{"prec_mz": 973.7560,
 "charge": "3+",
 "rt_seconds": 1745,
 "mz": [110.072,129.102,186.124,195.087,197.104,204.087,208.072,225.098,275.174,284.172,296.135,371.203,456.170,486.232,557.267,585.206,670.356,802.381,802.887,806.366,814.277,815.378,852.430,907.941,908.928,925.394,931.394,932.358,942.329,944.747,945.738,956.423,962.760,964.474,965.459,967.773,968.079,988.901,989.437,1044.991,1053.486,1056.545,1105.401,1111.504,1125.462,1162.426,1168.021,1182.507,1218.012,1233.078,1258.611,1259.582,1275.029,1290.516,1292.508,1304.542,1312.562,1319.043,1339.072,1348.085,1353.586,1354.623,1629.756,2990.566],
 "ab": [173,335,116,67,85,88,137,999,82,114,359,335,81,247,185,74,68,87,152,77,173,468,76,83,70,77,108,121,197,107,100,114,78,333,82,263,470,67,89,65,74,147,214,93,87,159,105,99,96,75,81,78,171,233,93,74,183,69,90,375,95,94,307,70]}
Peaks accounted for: 110.072 [imm. H], 129.102 [y1-H2O], 186.124 [internal GK], 197.104 [a2], 225.098 [b2], 284.172 [y2], 296.135 [b3], 371.203 [y3], 456.170 [b4], 486.232 [y4], 557.267 [y5], 585.206 [b5], 670.356 [y6], 806.366 [y15-H2O^2+], 814.277 [b7], 815.378 [y15^2+], 907.941 [y17^2+], 932.358 [b17^2+], 942.329 [b8], 944.747 [y25^3+], 968.079 [parent-NH3^3+], 988.901 [b18^2+], 1044.991 [y19-NH3^2+], 1053.486 [y19^2+], 1056.545 [y9], 1105.401 [b9], 1125.462 [b20^2+], 1162.426 [b10], 1168.021 [y21^2+], 1258.611 [y11], 1275.029 [b23^2+], 1290.516 [b11], 1312.562 [y23^2+], 1339.072 [y24-H2O^2+], 1348.085 [y24^2+], 1629.756 [y15]
Likeliest peptide: SHAC(+57.02)ENDQYGKPGGC(+57.02)SDIC(+57.02)LLAN(+0.98)SHK
Posterior probability: 99%
Lower-ranked matches: none found
Mods: carbamidomethylation on C4, carbamidomethylation on C15, carbamidomethylation on C19 and deamidation on N23 | Chemical formula: C118H183N37O44S3 | Calculated monoisotopic mass: 2918.2382 Da | Explained intensity: 71% | Backbone bonds with an ion: 18 of 25 | Organism: Mus musculus | Neutral mass: 2918.246 Da

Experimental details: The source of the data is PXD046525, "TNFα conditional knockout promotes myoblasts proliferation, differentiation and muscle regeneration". Sampled organism(s): Mus musculus. The sample: material: primary myoblasts; genotype: floxed control (Tnf flox); time: 2 days differentiation; extract: cytoplasmic protein fraction. Protease for the digest: trypsin. Acquired on Orbitrap Exploris 480 with HCD.